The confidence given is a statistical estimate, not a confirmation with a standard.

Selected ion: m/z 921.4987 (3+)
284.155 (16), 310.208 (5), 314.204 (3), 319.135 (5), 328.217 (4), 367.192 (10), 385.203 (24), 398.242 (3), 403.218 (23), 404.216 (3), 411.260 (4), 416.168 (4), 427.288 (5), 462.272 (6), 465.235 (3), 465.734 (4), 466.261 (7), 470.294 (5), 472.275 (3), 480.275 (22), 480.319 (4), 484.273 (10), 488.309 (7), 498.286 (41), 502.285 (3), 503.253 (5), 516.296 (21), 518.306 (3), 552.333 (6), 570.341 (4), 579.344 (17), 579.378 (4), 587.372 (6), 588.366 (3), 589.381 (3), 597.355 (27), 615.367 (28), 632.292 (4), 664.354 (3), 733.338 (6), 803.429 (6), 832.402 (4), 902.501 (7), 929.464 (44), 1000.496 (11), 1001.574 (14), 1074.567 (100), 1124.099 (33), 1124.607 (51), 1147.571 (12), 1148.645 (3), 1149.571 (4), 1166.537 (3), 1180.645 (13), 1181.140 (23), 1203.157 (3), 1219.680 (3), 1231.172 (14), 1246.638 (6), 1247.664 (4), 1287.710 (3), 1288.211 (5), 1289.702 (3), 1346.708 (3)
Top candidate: STLTLVPLLGVH(cam)EVVFAPVTEEQAR, probability 0.50; else STLTLVPLLGVHE(cam)VVFAPVTEEQAR, probability 0.15; else anything else, probability 0.35
Localization is not certain.
What each peak is (top candidate): b3-H2O at 284.155; int(LVP) at 310.208; int(TLV) at 314.204; b4-H2O at 385.203; b4 at 403.218; int(TLVP) at 411.260; int(LTLV) at 427.288; y8 2+ at 465.235; b5-H2O at 498.286; y4 at 503.253; b5 at 516.296; a6 at 587.372; b6-H2O at 597.355; b6 at 615.367; y5 at 632.292; y12-H2O 2+ at 664.354; y6 at 733.338; y7 at 832.402; y8 at 929.464; y9 at 1000.496; y19 2+ at 1074.567; y20 2+ at 1124.099; y20 2+ M+1 at 1124.607; y10 at 1147.571; y21 2+ at 1180.645; y21 2+ M+1 at 1181.140; y22 2+ at 1231.172; y11 at 1246.638; y23 2+ at 1287.710; y23 2+ M+1 at 1288.211

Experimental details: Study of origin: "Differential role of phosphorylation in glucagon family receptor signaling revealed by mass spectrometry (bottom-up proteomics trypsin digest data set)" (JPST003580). Sample source (organism): Homo sapiens. Recorded for this sample: strain: FreeStyle 293-F; material: cells; treatment: GIP (1-42); dose: 1 µM; time: 10 min. Enzyme used for proteolysis: trypsin.